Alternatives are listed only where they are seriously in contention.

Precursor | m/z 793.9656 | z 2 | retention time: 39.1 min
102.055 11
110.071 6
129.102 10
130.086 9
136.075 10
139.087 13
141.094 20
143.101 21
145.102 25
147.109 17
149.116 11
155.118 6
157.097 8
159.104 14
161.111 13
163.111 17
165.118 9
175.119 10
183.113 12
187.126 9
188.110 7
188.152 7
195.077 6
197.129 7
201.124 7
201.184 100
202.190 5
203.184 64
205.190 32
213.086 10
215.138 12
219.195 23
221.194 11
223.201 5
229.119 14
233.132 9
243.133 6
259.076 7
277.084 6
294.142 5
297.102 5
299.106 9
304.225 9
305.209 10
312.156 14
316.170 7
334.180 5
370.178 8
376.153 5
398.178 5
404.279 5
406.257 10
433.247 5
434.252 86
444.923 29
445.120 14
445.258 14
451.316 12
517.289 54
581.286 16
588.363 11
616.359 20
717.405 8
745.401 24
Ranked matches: {"[iTRAQ8plex]-EM[Oxidation]VEIITK[iTRAQ8plex]": "fairly high, 90%"}
Monoisotopic mass: 1585.9211 Da; Precursor mass error: -2.8 ppm; Share of listed intensity explained: 25%; Bond coverage: 3 of 7; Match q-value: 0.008; Source protein: Mitochondrial-processing peptidase subunit alpha (Pmpca, P20069); Position in protein: 402-409
Assigned peaks:
- 451.316: y1
- 434.252: b1
- 581.286: b2
- 517.289: b2-CH4SO
- 616.359: b3-CH4SO
- 745.401: b4-CH4SO
- 406.257: a1
- 102.055: imm E
- 305.209: whole tag

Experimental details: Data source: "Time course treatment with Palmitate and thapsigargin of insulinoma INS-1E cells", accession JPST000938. This sample is of Rattus rattus origin. Conditions of this sample: material: INS-1E insulinoma cells; strain: INS-1E. Protease: trypsin. Instrument used: LTQ Orbitrap Velos. Fragmentation used: HCD.